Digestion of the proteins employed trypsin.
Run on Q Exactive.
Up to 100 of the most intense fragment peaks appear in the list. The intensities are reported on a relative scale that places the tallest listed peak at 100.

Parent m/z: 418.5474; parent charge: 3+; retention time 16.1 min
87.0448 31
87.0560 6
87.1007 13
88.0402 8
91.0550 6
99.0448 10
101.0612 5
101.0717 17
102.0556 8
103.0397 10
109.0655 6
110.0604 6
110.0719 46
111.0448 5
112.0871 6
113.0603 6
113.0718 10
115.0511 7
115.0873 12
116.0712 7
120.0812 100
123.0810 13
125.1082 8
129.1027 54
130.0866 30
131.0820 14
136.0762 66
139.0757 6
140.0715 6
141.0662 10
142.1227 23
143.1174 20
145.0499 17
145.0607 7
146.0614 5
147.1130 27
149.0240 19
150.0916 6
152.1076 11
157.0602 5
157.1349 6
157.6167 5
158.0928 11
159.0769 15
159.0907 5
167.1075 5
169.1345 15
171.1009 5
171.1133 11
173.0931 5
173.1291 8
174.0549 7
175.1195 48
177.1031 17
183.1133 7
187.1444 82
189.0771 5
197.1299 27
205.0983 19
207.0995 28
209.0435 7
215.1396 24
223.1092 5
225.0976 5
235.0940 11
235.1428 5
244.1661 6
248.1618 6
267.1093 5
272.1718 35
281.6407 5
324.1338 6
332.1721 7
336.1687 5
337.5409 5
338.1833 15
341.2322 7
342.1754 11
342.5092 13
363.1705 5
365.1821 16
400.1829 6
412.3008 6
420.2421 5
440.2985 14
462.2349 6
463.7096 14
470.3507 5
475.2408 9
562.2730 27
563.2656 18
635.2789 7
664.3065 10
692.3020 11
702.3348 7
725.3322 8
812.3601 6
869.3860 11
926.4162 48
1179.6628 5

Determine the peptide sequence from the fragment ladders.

Charge 3+ and m/z 418.5474 put the neutral mass of the precursor at 1252.620 Da.

y series, read from the C-terminus, beginning at water plus a proton (19.018):
y1 175.1195: +156.1017 = R
y2 338.1833: +163.0638 = Y
y3 475.2408: +137.0575 = H
y4 562.2730: +87.0322 = S
y5 725.3322: +163.0592 = Y
y6 812.3601: +87.0279 = S
y7 869.3860: +57.0259 = G
y8 926.4162: +57.0302 = G
From the end of the y ladder to the whole peptide (MH+): 327.21 = an unresolved gap

The steps fix [327.21 Da]GGSYSHYR, where a mass stands for residues that they leave open.

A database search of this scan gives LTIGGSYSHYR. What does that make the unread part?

327.21 = LTI (calculated 327.216)
The whole peptide comes to 1252.620 Da, against 1252.620 measured.

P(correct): 0.99
Fragment assignments:
  110.0719 imm. H
  112.0871 imm. R-NH3
  136.0762 imm. Y
  158.0928 y1-NH3
  175.1195 y1
  187.1444 a2
  197.1299 b2-H2O
  215.1396 b2
  281.6407 y4++
  338.1833 y2
  363.1705 y5++
  463.7096 y8++
  475.2408 y3
  562.2730 y4
  725.3322 y5
  812.3601 y6
  869.3860 y7
  926.4162 y8